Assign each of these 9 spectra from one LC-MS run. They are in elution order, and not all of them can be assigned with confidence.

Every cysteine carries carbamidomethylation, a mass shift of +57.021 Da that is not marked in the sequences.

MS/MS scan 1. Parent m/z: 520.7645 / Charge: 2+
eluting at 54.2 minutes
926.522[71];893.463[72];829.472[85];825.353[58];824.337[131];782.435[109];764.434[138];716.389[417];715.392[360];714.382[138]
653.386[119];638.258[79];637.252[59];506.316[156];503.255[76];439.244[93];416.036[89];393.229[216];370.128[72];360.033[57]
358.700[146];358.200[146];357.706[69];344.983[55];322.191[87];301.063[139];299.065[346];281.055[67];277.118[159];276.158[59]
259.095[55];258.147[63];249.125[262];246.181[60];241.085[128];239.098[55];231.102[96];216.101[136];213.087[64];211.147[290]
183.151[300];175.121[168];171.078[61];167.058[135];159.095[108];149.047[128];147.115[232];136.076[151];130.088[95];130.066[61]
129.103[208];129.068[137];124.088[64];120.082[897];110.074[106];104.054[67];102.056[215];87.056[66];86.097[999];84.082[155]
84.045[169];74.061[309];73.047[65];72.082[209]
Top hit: EEEFLAFR
Confidence: 95%
Also possible: none close
Calculated mass: 1039.4975 Da
Precursor mass error: +16.3 ppm
Bond coverage: 6 of 7
From protein: Proliferation marker protein Ki-67 (MKI67, P46013)
Measured neutral mass: 1039.514 Da
Peptide ends: one end was not made by the enzyme
Interpreted peaks:
84.05: imm(E-H2O)
86.10: imm(L/I)
102.06: a1
120.08: imm(F)
175.12: y1
231.10: a2
241.09: b2-H2O
259.10: b2
322.19: y2
370.13: b3-H2O
393.23: y3
506.32: y4
653.39: y5
782.44: y6
893.46: y7-H2O

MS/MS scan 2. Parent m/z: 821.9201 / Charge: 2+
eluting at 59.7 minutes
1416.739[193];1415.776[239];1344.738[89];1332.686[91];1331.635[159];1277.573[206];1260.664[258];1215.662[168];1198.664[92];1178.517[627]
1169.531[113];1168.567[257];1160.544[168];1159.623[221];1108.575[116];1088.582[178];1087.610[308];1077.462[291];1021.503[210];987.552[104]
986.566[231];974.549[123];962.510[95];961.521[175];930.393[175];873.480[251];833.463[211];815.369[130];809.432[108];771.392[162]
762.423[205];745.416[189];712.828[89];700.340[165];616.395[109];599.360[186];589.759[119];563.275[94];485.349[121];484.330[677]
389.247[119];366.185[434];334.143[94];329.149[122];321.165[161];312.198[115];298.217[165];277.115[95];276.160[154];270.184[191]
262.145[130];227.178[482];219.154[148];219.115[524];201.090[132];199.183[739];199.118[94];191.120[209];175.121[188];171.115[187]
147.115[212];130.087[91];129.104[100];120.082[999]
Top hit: TPLYFSYSHLVCR
Confidence: 60%
Also possible: none close
Measured neutral mass: 1641.826 Da
Interpreted peaks:
120.08: imm(F)
171.12: a2
175.12: y1
312.20: b3
771.39: y6
1021.50: y8
1168.57: y9
1331.64: y10

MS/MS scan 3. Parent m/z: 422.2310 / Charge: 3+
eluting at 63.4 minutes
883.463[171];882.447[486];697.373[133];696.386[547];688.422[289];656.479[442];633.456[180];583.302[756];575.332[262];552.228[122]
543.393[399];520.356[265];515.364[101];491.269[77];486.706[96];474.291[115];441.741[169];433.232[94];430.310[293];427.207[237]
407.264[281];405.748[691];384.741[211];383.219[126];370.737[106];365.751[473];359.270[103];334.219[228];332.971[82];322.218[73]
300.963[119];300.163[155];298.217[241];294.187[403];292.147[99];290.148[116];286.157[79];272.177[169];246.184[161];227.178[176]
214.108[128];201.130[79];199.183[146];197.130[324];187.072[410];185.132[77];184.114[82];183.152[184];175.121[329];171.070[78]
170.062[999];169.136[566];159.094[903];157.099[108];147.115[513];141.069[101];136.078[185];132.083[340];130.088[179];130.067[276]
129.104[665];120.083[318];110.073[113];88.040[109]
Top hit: WPVWLGVHDR
Confidence: 99%
Also possible: none close
Calculated mass: 1263.6513 Da
Precursor mass error: +15.7 ppm
Bond coverage: 7 of 9
From protein: C-type lectin domain family 11 member A (CLEC11A, Q9Y240)
Measured neutral mass: 1263.671 Da
Peptide ends: one end was not made by the enzyme
Interpreted peaks:
88.04: imm(D)
110.07: imm(H)
159.09: imm(W)
175.12: y1
214.11: y3^2
290.15: y2
292.15: y5^2
383.22: b3
427.21: y3
441.74: y7^2
491.27: y8^2
583.30: y5
696.39: y6
882.45: y7

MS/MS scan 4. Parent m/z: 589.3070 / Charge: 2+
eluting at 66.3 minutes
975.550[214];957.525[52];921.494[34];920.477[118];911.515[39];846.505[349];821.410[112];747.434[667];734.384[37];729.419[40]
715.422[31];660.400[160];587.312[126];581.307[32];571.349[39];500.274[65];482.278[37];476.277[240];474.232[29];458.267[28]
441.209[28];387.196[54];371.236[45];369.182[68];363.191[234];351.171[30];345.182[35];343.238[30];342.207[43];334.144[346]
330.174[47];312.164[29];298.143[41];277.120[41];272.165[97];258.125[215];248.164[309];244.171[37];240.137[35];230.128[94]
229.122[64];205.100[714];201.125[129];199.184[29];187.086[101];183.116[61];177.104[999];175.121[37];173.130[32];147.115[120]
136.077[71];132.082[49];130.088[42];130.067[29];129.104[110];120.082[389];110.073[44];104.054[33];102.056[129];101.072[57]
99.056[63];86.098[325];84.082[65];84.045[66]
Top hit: AWVSFPDVEK
Confidence: 80%
Also possible: none close
Measured neutral mass: 1176.599 Da
Interpreted peaks:
84.05: imm(E-H2O)
84.08: imm(K-NH3)
102.06: imm(E)
120.08: imm(F)
129.10: y1-H2O
130.09: y1-NH3
147.12: y1
230.13: a2
258.13: b2
587.31: y5
734.38: y6
821.41: y7
920.48: y8

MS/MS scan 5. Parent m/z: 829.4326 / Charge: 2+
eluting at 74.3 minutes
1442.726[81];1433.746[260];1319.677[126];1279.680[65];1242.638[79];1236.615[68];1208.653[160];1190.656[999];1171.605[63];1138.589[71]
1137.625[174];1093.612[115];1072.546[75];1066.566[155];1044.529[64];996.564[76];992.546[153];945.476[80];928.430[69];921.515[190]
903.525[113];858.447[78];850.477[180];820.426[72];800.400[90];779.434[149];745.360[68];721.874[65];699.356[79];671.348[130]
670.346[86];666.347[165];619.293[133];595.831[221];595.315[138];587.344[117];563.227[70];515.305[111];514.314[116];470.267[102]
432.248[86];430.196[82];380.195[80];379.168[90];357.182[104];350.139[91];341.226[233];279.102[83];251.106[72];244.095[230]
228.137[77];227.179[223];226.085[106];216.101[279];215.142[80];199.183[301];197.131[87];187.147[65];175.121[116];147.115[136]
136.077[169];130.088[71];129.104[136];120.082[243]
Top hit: TNYAAAYCTGLLLAR
Confidence: 99%
Also possible: none close
Calculated mass: 1656.8294 Da
Precursor mass error: +12.8 ppm
Bond coverage: 7 of 14
From protein: Large ribosomal subunit protein uL18 (RPL5, P46777)
Measured neutral mass: 1656.851 Da
Peptide ends: one end was not made by the enzyme
Interpreted peaks:
136.08: imm(Y)
175.12: y1
216.10: b2
379.17: b3
595.83: y11-H2O^2
721.87: y13^2
820.43: prec-H2O^2
903.53: y8
1066.57: y9
1137.63: y10
1190.66: y11-H2O
1208.65: y11
1279.68: y12
1442.73: y13

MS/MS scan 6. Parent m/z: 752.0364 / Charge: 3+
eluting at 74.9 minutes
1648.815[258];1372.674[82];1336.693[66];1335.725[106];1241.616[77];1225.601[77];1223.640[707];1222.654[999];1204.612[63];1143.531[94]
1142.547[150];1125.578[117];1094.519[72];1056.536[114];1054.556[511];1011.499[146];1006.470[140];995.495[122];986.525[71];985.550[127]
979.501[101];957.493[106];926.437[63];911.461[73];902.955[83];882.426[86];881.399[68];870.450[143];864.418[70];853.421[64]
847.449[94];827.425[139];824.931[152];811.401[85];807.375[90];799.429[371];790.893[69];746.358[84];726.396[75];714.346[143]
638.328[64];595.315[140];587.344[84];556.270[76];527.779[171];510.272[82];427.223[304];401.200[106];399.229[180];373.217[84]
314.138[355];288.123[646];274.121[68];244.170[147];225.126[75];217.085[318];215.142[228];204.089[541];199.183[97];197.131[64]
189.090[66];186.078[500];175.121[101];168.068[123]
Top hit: ELGSSSIAHMVMGTTNQFSTR
Confidence: 90%
Also possible: none close
Calculated mass: 2253.0518 Da
Precursor mass error: +15.8 ppm
Bond coverage: 9 of 20
From protein: Endoplasmic reticulum aminopeptidase 1 (ERAP1, Q9NZ08)
Measured neutral mass: 2253.087 Da
Peptide ends: one end was not made by the enzyme
Interpreted peaks:
175.12: y1
215.14: a2
225.13: b2-H2O
427.22: y7^2
510.27: y4
638.33: y5
746.36: prec-NH3^3
853.42: y7
864.42: b9-H2O
882.43: b9
1006.47: y19^2
1011.50: y9
1094.52: b11-H2O
1142.55: y10
1225.60: b12-H2O
1241.62: y11
1372.67: y12

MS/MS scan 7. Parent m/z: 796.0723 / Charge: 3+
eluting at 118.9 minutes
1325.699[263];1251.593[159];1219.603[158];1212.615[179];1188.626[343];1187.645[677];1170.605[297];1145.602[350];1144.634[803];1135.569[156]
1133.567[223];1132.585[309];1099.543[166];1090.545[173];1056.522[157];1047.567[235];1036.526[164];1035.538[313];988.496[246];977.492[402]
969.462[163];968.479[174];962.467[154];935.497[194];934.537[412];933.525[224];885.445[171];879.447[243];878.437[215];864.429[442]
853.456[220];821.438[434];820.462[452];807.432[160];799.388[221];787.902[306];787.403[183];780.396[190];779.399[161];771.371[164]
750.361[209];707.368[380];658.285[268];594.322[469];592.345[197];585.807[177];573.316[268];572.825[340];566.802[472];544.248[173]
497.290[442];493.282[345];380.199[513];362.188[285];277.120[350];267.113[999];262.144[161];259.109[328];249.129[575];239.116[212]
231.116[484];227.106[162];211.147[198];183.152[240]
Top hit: CTHILSLYFPWDGAEVPPQR
Confidence: 60%
Also possible: none close
Measured neutral mass: 2385.195 Da
Interpreted peaks:
497.29: y4
779.40: y7-NH3
807.43: b7-H2O
853.46: y8
968.48: y9
988.50: b8
1135.57: b9
1251.59: y11

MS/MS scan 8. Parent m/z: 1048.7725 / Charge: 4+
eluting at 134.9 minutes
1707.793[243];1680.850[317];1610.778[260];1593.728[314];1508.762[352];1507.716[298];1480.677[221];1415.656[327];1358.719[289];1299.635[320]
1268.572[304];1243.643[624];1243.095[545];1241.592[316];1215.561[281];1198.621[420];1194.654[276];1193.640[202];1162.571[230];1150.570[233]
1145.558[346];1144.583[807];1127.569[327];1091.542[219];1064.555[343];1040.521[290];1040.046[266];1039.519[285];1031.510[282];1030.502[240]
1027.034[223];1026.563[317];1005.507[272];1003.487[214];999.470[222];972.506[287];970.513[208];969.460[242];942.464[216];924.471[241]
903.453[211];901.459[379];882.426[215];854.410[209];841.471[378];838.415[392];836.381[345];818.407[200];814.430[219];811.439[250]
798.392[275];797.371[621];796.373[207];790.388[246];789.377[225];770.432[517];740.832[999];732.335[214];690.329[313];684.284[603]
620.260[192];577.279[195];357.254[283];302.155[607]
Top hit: RQEYMQNCEQLLLGSSQAFQHVGQTLGDMAGQEVLPK via the M+1 peak
Confidence: 85%
Also possible: none close
Calculated mass: 4189.9983 Da
Bond coverage: 14 of 36
From protein: Midasin (MDN1, Q9NU22)
Measured neutral mass: 4191.061 Da (M+1 peak)
Interpreted peaks:
357.25: y3
577.28: b4
620.26: b9^2
684.28: b10^2
740.83: b11^2
770.43: y7
797.37: b12^2
836.38: b6
841.47: y8
882.43: b14^2
969.46: b16^2
972.51: y9
1127.57: y21^2
1144.58: y11
1162.57: y22-NH3^2
1358.72: y13
1593.73: b12

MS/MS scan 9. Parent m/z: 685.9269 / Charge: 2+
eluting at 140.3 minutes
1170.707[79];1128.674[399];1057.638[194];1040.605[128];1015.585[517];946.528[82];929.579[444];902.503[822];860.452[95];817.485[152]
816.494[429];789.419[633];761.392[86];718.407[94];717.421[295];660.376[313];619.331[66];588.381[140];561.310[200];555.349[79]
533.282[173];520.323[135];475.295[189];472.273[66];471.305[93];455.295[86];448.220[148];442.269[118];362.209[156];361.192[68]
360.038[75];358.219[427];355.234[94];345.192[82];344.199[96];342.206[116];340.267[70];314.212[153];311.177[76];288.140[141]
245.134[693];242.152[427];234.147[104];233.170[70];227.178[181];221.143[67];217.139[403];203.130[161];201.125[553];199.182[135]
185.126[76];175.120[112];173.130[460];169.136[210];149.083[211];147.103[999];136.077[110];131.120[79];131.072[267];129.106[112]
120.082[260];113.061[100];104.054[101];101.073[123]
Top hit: SLLQLVEILQSK
Confidence: 99%
Also possible: none close
Calculated mass: 1369.8181 Da
Precursor mass error: +15.4 ppm
Bond coverage: 9 of 11
From protein: Unconventional myosin-Ic (MYO1C, O00159)
Measured neutral mass: 1369.839 Da
Peptide ends: one end was not made by the enzyme
Interpreted peaks:
101.07: imm(Q)
173.13: a2
201.13: b2
234.15: y2
314.21: b3
342.21: internal LVE
344.20: y3-H2O
362.21: y3
442.27: b4
455.30: internal LVEI
475.30: y4
520.32: y9-H2O^2
555.35: b5
588.38: y5
717.42: y6
816.49: y7
929.58: y8
1040.61: y9-NH3
1057.64: y9
1170.71: y10

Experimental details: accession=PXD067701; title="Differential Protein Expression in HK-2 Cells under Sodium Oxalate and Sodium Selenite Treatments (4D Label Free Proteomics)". The sample was prepared from Homo sapiens. Recorded for this sample: strain: HK-2; material: cells; treatment: sodium oxalate. The peptides result from digestion with trypsin. These are HCD spectra acquired on Q Exactive.